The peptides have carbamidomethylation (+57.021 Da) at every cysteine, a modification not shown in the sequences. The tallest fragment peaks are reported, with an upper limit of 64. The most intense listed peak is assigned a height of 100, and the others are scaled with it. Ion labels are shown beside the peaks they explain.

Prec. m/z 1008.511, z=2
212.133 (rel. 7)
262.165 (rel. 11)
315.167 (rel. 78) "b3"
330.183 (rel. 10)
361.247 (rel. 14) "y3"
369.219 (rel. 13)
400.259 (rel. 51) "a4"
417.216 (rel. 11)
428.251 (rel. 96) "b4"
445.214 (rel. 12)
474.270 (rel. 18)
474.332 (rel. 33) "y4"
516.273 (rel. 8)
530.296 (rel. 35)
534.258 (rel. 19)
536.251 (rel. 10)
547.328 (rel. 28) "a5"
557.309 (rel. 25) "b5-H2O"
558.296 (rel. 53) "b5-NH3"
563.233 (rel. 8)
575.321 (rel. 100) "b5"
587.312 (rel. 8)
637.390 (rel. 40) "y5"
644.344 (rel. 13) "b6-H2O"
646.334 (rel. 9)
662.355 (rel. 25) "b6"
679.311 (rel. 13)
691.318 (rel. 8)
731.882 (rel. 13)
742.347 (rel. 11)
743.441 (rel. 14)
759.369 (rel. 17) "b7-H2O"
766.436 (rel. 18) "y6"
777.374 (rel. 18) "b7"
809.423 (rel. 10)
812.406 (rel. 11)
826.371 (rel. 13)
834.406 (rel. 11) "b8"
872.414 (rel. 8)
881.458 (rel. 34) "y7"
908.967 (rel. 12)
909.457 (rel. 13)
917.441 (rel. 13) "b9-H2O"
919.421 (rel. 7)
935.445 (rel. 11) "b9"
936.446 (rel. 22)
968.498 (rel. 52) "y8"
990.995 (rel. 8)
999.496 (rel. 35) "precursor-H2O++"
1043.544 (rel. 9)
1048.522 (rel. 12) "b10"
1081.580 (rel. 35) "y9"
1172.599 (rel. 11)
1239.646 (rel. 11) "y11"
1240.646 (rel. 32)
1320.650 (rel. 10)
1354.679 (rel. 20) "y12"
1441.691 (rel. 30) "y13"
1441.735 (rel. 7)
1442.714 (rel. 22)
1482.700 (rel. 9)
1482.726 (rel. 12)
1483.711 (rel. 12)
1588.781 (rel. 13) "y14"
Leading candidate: SLNLFSDGTLSDEYLLTK
Chance of being right: 0.99
Formula: C90H142N20O32
Matched intensity: 65%
Bond coverage: 13 of 17
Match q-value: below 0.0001
Precursor neutral mass: 2015.007 Da
Apparently also in the isolation window: DGTFIYFEDNAGVIVNNK, 2+, precursor 1008.49. Ions: y4 474.27, b5 534.26, y7 743.44, y10 1043.54, y11 1172.60, y13 1482.73

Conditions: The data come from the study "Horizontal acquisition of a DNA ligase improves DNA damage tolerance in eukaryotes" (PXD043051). Species sampled: Adineta vaga. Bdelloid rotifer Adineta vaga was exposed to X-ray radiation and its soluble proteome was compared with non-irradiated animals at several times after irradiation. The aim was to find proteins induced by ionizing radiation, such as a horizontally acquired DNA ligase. Experimental condition: material: whole animal soluble protein extract. Proteolysis: trypsin. Data acquired on timsTOF Pro.